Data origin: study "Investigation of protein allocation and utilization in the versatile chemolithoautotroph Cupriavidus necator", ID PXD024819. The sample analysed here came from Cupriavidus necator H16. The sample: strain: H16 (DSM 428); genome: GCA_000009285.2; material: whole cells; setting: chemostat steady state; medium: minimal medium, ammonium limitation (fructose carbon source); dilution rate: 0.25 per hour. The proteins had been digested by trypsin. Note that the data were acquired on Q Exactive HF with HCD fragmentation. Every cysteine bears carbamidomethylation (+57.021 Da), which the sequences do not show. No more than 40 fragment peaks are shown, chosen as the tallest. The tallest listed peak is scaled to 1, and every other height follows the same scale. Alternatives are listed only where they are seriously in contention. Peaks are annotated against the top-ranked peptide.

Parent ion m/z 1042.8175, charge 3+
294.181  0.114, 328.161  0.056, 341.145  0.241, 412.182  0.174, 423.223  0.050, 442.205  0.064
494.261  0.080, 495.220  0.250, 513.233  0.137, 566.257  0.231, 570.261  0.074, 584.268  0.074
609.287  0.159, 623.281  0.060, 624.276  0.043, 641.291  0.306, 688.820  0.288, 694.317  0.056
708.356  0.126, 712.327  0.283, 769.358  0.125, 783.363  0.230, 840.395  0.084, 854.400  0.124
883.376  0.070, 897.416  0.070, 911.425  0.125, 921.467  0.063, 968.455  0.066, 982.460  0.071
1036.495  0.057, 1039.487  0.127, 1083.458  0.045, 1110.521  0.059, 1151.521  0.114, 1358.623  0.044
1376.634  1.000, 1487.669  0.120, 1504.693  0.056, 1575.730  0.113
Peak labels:
294.18: y2
423.22: y3
494.26: y4
609.29: y5
708.36: y6
921.47: y8
1036.50: y9
1151.52: y10
1376.63: y12
688.82: y12^2
1504.69: y13
1575.73: y14
341.15: b4
412.18: b5
513.23: b6
584.27: b7
641.29: b8
712.33: b9
783.36: b10
854.40: b11
911.43: b12
982.46: b13
1039.49: b14
1110.52: b15
1358.62: y12-H2O
1487.67: y13-NH3
495.22: b6-H2O
566.26: b7-H2O
623.28: b8-H2O
694.32: b9-H2O
328.16: int. QQA
Potential peptides:
* (+26.02)-AGEGATAGAAAGAGAAGGQQAQPQDDNVVDAEFK: 0.90
Calculated monoisotopic mass: 3125.4286 Da
Share of listed intensity explained: 89%
Bond coverage: 23 of 33
Source protein: Chaperone protein DnaK (dnaK, Q0K757)
Organism: Cupriavidus necator
Precursor neutral mass: 3125.431 Da